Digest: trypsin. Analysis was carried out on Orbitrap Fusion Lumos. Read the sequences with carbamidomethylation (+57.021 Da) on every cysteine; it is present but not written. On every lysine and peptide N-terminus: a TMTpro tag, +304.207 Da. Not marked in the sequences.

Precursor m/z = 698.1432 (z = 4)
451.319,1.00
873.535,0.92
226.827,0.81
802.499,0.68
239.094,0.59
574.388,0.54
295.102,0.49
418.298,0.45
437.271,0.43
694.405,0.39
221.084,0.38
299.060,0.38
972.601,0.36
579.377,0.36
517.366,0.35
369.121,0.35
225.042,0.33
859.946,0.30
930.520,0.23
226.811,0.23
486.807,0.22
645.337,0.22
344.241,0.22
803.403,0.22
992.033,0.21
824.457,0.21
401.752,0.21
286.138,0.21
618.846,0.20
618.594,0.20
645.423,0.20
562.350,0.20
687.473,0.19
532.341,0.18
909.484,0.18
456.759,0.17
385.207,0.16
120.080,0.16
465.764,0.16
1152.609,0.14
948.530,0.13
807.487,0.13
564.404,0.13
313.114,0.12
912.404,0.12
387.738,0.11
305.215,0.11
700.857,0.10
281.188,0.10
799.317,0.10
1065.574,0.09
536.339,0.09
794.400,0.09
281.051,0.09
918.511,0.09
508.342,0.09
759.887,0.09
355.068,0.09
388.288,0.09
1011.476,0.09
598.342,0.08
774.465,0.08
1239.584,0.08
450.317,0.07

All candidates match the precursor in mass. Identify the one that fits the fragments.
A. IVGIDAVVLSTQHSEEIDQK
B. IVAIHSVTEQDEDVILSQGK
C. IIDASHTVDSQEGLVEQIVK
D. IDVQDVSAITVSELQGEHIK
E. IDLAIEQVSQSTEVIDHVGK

Candidate A.

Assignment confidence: secure
Peaks accounted for:
  451.319 y1
  873.535 b6
  802.499 b5
  574.388 b3
  418.298 b1
  694.405 y3
  972.601 b7
  579.377 y2
  517.366 b2
  859.946 y12^2
  930.520 p^3
  645.337 y8^2
  803.403 y11^2
  992.033 b16^2
  286.138 int(GID)
  562.350 y2-17
  687.473 b4
  909.484 y13^2
  385.207 int(VGID)
  1152.609 y7
  807.487 y4
  305.215 intact tag
  700.857 y9-17^2
  1065.574 y6
  794.400 y11-18^2
  759.887 y10^2